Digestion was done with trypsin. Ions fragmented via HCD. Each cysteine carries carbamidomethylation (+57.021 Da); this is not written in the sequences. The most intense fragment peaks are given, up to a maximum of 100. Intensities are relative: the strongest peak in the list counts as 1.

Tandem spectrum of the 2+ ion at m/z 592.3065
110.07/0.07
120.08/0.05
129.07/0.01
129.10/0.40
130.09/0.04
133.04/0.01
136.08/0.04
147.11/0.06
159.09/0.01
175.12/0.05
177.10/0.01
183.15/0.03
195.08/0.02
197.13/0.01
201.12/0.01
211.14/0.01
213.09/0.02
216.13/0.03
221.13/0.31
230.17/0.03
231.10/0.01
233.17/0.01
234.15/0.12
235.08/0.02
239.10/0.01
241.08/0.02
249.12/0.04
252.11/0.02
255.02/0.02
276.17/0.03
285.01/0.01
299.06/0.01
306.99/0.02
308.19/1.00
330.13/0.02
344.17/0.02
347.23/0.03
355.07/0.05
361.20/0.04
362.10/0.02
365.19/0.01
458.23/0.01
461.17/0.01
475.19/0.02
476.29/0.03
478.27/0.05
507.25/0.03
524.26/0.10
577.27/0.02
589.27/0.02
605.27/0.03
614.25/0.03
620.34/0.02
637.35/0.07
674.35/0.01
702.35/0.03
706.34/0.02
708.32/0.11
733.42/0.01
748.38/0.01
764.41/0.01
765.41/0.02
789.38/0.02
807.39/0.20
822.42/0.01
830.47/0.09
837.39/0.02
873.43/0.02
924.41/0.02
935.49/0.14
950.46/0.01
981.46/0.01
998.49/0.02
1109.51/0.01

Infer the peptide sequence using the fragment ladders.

Precursor record: m/z 592.3065 | charge 2+ | neutral mass 1182.598 Da.

y ions: C-terminus first, starting mass water plus a proton (19.018):
y1 147.11: +128.09 = K
y2 234.15: +87.04 = S
y3 347.23: +113.08 = L/I
y4 478.27: +131.04 = M
y6 708.32: +230.05 = a mass that would fit D + D
y7 807.39: +99.07 = V
y8 935.49: +128.10 = K
Taking the last y ion from MH+ leaves 248.12 = a gap that could be F + T

b series, read from the N-terminus, starting from a proton (1.007):
b2 249.12: +248.11 = a gap that could be F + T
b4 476.29: +227.17 = a gap that could be K + V
b6 706.34: +230.05 = a mass that would fit D + D
b7 837.39: +131.05 = M
b8 950.46: +113.07 = L/I
Step from the final b ion to the whole peptide (MH+ - H2O): 215.14 = a gap that could be K + S

Result: (248.11 Da)KV(230.05 Da)MLSK, incomplete where a mass is shown. Leu and Ile weigh the same, so both are written L.

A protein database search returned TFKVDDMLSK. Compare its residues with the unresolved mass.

Gap 248.11 -> TF (248.116)
Gap 230.05 -> DD (230.054)
Peptide mass: 1182.595 Da (calculated).

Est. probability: 0.99
Fragment matches: 120.08 -> F immonium | 129.10 -> y1-H2O | 130.09 -> y1-NH3 | 147.11 -> y1 | 216.13 -> y2-H2O | 221.13 -> a2 | 234.15 -> y2 | 249.12 -> b2 | 330.13 -> int(VDD) | 347.23 -> y3 | 362.10 -> int(DDM) | 458.23 -> int(KVDD) | 461.17 -> int(VDDM) | 475.19 -> int(DDML) | 476.29 -> b4 | 478.27 -> y4 | 706.34 -> b6 | 708.32 -> y6 | 789.38 -> y7-H2O | 807.39 -> y7 | 837.39 -> b7 | 935.49 -> y8 | 950.46 -> b8
Likely also present: EELNHPLGRPENCGQIYWR [z=4] - 175.12 -> y1 | 361.20 -> y2 | 524.26 -> y3 | 637.35 -> y4 | 765.41 -> y5 | 822.42 -> y6